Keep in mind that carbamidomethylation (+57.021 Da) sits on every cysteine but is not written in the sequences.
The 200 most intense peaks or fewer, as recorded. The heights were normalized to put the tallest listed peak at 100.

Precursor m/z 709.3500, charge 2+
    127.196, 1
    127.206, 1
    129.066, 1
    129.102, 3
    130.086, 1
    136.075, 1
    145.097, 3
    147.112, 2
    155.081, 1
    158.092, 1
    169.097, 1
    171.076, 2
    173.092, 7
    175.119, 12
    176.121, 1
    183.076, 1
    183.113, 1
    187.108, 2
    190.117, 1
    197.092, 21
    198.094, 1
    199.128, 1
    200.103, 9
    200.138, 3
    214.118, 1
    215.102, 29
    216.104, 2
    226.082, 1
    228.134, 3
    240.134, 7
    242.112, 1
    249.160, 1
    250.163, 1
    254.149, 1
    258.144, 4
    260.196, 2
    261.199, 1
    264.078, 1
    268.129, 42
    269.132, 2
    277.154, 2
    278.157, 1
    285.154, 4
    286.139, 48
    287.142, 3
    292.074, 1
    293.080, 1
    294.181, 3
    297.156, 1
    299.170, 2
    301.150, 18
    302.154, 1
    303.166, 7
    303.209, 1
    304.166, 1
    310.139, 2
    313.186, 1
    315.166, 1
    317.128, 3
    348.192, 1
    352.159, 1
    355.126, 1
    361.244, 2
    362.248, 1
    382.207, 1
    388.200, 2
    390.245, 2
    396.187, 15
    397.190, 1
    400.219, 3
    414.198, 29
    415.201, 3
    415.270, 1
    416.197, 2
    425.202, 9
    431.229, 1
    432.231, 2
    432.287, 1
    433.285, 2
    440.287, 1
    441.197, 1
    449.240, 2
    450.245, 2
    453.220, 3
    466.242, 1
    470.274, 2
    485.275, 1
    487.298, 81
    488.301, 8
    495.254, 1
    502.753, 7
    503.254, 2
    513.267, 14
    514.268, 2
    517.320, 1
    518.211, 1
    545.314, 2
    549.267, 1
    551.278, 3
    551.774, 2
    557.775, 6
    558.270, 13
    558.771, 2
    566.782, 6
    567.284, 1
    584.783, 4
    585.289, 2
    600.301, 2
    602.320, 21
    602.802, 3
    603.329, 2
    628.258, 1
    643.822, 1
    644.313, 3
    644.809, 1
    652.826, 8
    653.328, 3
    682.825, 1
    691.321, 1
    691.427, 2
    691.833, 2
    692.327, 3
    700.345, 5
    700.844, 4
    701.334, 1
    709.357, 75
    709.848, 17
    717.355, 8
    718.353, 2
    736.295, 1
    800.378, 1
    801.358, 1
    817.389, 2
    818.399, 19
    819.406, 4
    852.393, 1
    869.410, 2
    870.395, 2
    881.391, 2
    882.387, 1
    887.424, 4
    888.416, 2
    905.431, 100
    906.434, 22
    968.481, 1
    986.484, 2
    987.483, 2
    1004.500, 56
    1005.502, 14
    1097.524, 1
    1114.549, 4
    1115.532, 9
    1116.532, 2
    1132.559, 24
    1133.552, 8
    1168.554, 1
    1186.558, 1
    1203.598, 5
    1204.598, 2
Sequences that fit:
#1 [+42.0106]-ATAQVSTDDPSKR - 99%
Formula: C57H96N18O24
Monoisotopic mass: 1416.6845 Da
Share of listed intensity explained: 77%
Source protein: Ras modification protein ERF4 (GOLGA7B, A0A2B4SEX4)
Protein positions: 2-14
Order not fixed by the main ion series: S11-K12
Labelled peaks: 145.10 = int. TA-CO, 155.08 = int. TA-H2O, 158.09 = y1-NH3, 173.09 = int. TA, 175.12 = y1, 176.12 = y1 isotope, 187.11 = a2, 197.09 = b2-H2O, 198.09 = b2-H2O isotope, 200.10 = int. AQ, 200.14 = int. QV-CO, 215.10 = b2, 216.10 = b2 isotope, 228.13 = int. QV, 258.14 = a3, 268.13 = b3-H2O, 269.13 = b3-H2O isotope, 286.14 = b3, 287.14 = b3 isotope, 297.16 = int. QVS-H2O, 299.17 = int. AQV, 301.15 = int. TAQ, 302.15 = int. TAQ isotope, 313.19 = int. PSK, 315.17 = int. QVS, 390.25 = y3, 396.19 = b4-H2O, 397.19 = b4-H2O isotope, 400.22 = int. TAQV, 414.20 = b4, 415.20 = b4 isotope, 453.22 = y8^2+, 470.27 = y4-NH3, 487.30 = y4, 488.30 = y4 isotope, 495.25 = b5-H2O, 502.75 = y9^2+, 503.25 = y9^2+ isotope, 513.27 = b5, 514.27 = b5 isotope, 557.78 = y10-H2O^2+, 558.27 = y10-NH3^2+, 558.77 = y10-NH3^2+ isotope, 566.78 = y10^2+, 567.28 = y10^2+ isotope, 600.30 = b6, 602.32 = y5, 643.82 = y12-H2O^2+, 644.31 = y12-NH3^2+, 644.81 = y12-NH3^2+ isotope, 652.83 = y12^2+, 653.33 = y12^2+ isotope, 700.35 = precursor-H2O^2+, 700.84 = precursor-H2O^2+ isotope, 717.36 = y6, 718.35 = y6 isotope, 818.40 = y7, 819.41 = y7 isotope, 887.42 = y8-H2O, 905.43 = y8, 906.43 = y8 isotope, 986.48 = y9-H2O, 987.48 = y9-H2O isotope, 1004.50 = y9, 1005.50 = y9 isotope, 1114.55 = y10-H2O, 1115.53 = y10-NH3, 1116.53 = y10-NH3 isotope, 1132.56 = y10, 1186.56 = y11-NH3, 1203.60 = y11, 1204.60 = y11 isotope

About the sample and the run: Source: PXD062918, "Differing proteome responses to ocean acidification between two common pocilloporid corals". The biological source of the sample is Stylophora pistillata. Recorded for this sample: material: whole body tissue; treatment: seawater pCO2 ~480 ppm (control); time: 62 days; medium: seawater at 28 C; method: Q Exactive HF, label-free. Digestion of the proteins employed trypsin. Fragmented using HCD.